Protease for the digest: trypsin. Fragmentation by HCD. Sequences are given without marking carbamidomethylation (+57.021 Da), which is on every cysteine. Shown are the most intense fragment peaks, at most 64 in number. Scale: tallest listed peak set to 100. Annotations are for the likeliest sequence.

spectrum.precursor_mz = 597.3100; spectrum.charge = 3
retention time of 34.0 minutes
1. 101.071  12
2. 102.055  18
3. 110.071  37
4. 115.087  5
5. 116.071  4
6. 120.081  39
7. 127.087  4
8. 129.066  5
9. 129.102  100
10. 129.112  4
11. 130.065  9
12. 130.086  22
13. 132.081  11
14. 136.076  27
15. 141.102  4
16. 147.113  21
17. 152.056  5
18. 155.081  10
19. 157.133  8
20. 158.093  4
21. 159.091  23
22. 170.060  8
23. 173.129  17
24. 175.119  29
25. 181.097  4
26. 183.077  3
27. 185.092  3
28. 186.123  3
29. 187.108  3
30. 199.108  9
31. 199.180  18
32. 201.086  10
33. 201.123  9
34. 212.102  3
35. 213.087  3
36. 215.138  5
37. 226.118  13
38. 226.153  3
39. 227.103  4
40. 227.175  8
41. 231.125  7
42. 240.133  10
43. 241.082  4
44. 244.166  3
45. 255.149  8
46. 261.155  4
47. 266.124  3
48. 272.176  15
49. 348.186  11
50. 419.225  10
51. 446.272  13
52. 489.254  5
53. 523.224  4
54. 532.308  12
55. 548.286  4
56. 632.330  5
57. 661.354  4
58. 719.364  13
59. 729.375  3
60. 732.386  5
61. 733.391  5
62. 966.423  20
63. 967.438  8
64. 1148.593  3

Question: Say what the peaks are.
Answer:
101.071,imm. Q
102.055,imm. E
110.071,imm. H
120.081,imm. F
129.102,y1-H2O+
130.086,y1-NH3+
147.113,y1+
159.091,imm. W
261.155,y2+
272.176,a2+
348.186,y3+
419.225,y4+
532.308,y5+
661.354,y6+
732.386,y7+

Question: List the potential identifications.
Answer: WLKHQAFM(+15.99)AELASNK
Est. probability: 0.99
Runners-up: none

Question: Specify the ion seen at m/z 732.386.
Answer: m/z 732.386 is labelled y7+, which refers to the last 7 residues (AELASNK), charge 1+.

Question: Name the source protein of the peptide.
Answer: Spectrin beta chain, non-erythrocytic 1 (SPTBN1, Q01082), residues 1313 to 1327.

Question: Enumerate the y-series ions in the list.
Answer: y1, y2, y3, y4, y5, y6 and y7.